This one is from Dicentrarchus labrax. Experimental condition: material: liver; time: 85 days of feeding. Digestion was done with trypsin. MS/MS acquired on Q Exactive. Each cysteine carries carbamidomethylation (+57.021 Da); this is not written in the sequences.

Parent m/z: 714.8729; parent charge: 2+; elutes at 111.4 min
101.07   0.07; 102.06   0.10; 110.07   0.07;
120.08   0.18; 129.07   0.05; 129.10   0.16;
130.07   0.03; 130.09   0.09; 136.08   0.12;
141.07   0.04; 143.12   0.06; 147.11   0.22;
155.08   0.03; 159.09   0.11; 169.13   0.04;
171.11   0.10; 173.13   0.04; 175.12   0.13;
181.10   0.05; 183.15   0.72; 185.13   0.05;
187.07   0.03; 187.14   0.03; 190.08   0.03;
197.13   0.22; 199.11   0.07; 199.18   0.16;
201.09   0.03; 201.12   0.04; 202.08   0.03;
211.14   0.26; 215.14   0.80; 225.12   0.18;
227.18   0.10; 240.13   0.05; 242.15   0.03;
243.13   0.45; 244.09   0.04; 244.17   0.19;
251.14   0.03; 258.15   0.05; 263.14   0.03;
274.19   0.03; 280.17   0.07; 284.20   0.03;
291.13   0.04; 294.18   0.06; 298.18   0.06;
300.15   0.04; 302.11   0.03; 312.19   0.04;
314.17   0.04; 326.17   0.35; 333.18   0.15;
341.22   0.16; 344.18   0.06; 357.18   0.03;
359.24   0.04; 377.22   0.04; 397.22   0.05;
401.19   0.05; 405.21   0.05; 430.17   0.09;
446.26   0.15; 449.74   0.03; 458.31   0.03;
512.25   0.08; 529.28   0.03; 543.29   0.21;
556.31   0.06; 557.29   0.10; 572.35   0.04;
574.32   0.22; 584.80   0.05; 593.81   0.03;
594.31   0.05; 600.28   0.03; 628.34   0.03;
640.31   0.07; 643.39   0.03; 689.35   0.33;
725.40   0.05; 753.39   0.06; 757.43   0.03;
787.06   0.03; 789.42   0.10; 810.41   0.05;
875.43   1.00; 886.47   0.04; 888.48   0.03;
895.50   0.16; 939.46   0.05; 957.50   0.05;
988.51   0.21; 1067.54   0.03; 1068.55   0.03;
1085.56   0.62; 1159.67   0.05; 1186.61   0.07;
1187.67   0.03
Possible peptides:
* ELTPIWDQLGEK	0.99
Molecular formula: C65H101N15O21
Calculated mass: 1427.7296 Da
Precursor mass error: +1.1 ppm
Intensity explained: 70%
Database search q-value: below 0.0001
Organism: Dicentrarchus labrax
What each peak is:
| m/z | ion |
|---|---|
| 875.43 | y7 |
| 215.14 | a2 |
| 183.15 | internal-PI-CO |
| 1085.56 | y9 |
| 243.13 | b2 |
| 326.17 | b3-H2O |
| 689.35 | y6 |
| 211.14 | internal-PI |
| 574.32 | y5 |
| 147.11 | y1 |
| 543.29 | y9 2+ |
| 988.51 | y8 |
| 225.12 | b2-H2O |
| 129.10 | y1-H2O |
| 333.18 | y3 |
| 446.26 | y4 |
| 159.09 | imm. W |
| 102.06 | a1 |
| 171.11 | internal-LG |
| 557.29 | y5-NH3 |
| 130.09 | y1-NH3 |
| 430.17 | internal-WDQ |
| 512.25 | internal-PIWD |
| 101.07 | imm. Q |
| 199.11 | internal-TP |
| 640.31 | internal-PIWDQ |
| 1186.61 | y10 |
| 344.18 | b3 |
| 753.39 | internal-PIWDQL |
| 143.12 | internal-LG-CO |
| 294.18 | internal-LTP-H2O |
| 556.31 | y5-H2O |
| 181.10 | internal-TP-H2O |
| 258.15 | y2-H2O |
| 397.22 | internal-PIW |
| 584.80 | y10-H2O 2+ |
| 312.19 | internal-LTP |
| 300.15 | internal-LGE |
| 244.09 | internal-DQ |
| 1068.55 | y9-H2O isotope |
| 302.11 | internal-WD |
| 187.07 | internal-GE |
| 1067.54 | y9-H2O |
| 357.18 | internal-DQL |
| 242.15 | internal-QL |
| 593.81 | y10 2+ |